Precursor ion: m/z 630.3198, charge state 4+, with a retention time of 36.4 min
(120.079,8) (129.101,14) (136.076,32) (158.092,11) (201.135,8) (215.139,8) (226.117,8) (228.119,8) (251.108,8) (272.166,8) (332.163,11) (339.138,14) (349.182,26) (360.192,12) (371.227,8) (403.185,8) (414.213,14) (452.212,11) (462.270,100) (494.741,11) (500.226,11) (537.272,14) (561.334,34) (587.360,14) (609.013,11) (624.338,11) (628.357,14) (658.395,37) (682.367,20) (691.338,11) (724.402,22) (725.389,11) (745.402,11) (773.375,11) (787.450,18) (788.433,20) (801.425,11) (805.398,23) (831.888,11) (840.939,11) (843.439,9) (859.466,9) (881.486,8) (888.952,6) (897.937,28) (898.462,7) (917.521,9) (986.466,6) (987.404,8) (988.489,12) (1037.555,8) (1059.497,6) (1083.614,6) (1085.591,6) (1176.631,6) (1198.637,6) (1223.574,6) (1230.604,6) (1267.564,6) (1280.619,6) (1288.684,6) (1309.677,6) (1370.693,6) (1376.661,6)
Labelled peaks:
ion	m/z
y3 +SSR	349.182
y4 +L	462.270
y5 +V	561.334
y6 +Y	724.402
b6+++	228.119
b9 +NLK	1037.555
b13++	691.338
b15++ +LD	805.398
b15+++	537.272
b17++ +AN	897.937
y1-NH3	158.092
y3-NH3	332.163
y5-H2O++	272.166
Y immonium	136.076
Best candidate: TDLKHSNLKGGDDLDANYVLSSR, 0.90
Formula: C106H172N32O39
Theoretical neutral mass: 2517.2459 Da
Explained intensity: 40%
Neutral mass: 2517.250 Da

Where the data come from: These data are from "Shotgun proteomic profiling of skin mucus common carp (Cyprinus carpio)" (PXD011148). Sample species: Cyprinus carpio. Sample conditions: material: skin mucus; treatment: Ichthyophthirius multifiliis exposure by cohabitation; time: 9 days post-exposure; group: exposed 9 days. Proteolytic enzyme: trypsin. Spectra were acquired on TripleTOF 5600.